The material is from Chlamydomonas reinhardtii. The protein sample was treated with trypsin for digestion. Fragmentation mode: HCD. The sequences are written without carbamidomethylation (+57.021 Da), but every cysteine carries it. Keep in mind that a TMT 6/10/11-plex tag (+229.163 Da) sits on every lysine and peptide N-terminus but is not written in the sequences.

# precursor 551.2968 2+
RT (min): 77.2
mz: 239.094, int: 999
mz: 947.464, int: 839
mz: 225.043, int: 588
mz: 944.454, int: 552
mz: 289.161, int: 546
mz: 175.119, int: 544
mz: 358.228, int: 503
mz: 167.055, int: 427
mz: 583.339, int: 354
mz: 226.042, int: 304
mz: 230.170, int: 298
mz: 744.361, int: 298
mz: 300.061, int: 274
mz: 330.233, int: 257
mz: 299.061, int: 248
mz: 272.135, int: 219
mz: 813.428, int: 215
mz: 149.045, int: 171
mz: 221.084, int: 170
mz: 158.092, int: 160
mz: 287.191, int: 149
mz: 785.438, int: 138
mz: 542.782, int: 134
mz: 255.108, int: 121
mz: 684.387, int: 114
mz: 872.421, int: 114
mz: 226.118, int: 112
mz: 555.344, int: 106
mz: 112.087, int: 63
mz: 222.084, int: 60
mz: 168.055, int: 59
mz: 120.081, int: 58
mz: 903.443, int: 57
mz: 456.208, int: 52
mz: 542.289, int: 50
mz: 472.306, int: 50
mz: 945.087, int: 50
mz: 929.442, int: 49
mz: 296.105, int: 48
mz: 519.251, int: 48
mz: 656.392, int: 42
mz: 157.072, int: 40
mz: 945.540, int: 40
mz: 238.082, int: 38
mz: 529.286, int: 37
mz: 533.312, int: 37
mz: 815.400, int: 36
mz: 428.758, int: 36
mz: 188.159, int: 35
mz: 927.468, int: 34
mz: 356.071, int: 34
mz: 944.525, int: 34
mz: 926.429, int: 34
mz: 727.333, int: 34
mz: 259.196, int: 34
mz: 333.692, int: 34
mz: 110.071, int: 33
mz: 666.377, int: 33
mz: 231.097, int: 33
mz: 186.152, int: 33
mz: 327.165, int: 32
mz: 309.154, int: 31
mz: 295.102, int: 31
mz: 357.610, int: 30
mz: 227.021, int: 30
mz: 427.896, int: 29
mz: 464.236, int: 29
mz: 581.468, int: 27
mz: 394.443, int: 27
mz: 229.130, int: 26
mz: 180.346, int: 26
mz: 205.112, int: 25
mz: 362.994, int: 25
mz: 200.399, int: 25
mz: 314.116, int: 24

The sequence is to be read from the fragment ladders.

In neutral form, the 2+ precursor at m/z 551.2968 has a mass of 1100.579 Da.

Start at 19.018 (water plus a proton) and follow the y series from the C-terminus:
y1 175.119: +156.101 = R
y2 289.161: +114.042 = N
y4 519.251: +230.090 = possibly E + T, or M + V
y6 744.361: +225.110 = possibly P + Q
y7 815.400: +71.039 = A
Subtracting the last y ion from MH+: 286.19 = G with the terminal +229.16

Start at 1.007 (a proton) and follow the b series from the N-terminus:
b1 287.191: +286.184 = G with the terminal +229.16
b2 358.228: +71.037 = A
b4 583.339: +225.111 = possibly P + Q
b5 684.387: +101.048 = T
b6 813.428: +129.041 = E
b7 927.468: +114.040 = N
From the final b ion to the whole peptide (MH+ minus water): 156.11 = R

These singly charged ions give only part of the sequence: GA[225.111]TENR.

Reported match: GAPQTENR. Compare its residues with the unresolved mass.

The gap of 225.111 is PQ, calculated 225.111.
Total: 1100.578 Da calculated, 1100.579 Da from the precursor.

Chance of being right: 99%
Marked peaks: y1 175.119 | y2 289.161 | y4 519.251 | y6 744.361 | y7 815.400 | b1 287.191 | b2 358.228 | b4 583.339 | b5 684.387 | b6 813.428 | b7 927.468 | y1-NH3 158.092 | y2-NH3 272.135 | y6-NH3 727.333 | b5-H2O 666.377 | a1 259.196 | a2 330.233 | a4 555.344 | a5 656.392 | a6 785.438 | precursor-H2O++ 542.289 | precursor-NH3++ 542.782 | internal-PQT-H2O 309.154 | internal-PQT 327.165 | internal-PQTE 456.208 | R-NH3 immonium 112.087 | tag ion 230.170